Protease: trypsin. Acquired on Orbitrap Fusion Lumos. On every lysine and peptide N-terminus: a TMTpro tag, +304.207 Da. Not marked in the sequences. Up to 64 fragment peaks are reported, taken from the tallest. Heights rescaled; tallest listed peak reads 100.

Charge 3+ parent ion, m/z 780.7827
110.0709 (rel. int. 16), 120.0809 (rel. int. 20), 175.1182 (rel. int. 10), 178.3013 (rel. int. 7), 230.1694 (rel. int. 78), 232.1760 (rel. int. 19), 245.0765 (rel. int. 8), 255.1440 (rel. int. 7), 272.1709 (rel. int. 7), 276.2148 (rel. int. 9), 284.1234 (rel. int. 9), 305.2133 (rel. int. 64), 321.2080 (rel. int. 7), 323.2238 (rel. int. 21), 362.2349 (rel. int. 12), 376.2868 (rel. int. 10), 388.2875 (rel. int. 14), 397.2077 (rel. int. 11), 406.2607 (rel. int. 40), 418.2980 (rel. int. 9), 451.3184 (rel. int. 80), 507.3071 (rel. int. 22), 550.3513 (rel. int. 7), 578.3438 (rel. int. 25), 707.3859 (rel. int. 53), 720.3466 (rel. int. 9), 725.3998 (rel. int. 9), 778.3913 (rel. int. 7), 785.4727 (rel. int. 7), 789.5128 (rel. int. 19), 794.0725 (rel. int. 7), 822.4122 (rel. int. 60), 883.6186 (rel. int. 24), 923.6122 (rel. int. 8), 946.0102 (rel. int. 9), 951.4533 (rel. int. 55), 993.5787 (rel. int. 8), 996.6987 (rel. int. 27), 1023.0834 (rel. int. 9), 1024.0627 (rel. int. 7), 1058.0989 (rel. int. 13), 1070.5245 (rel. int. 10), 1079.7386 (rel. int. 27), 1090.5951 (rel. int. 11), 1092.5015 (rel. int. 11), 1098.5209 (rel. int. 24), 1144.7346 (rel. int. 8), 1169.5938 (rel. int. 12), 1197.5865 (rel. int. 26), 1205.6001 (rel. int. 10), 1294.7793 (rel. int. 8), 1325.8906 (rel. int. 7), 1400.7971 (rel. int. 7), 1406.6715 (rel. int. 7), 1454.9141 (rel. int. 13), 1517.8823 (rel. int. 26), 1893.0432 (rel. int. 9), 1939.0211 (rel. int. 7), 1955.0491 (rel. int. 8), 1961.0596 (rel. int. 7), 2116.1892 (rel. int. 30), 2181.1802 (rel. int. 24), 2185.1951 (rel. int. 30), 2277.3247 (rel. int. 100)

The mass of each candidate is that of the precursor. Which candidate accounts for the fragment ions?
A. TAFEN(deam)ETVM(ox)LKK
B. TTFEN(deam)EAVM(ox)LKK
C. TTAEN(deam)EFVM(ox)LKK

Final answer: C, TTAEN(deam)EFVM(ox)LKK.

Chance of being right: 99%
Interpreted peaks: 451.3184 is y1 +K; 883.6186 is y2 +K; 996.6987 is y3 +L; 406.2607 is b1 +T; 507.3071 is b2 +T; 578.3438 is b3 +A; 707.3859 is b4 +E; 822.4122 is b5 +N(deam); 951.4533 is b6 +E; 1098.5209 is b7 +F; 1197.5865 is b8 +V; 1079.7386 is y4-CH4SO; 1454.9141 is y7-CH4SO; 550.3513 is a3; 1070.5245 is a7; 1169.5938 is a8; 120.0809 is immonium F; 305.2133 is cleaved tag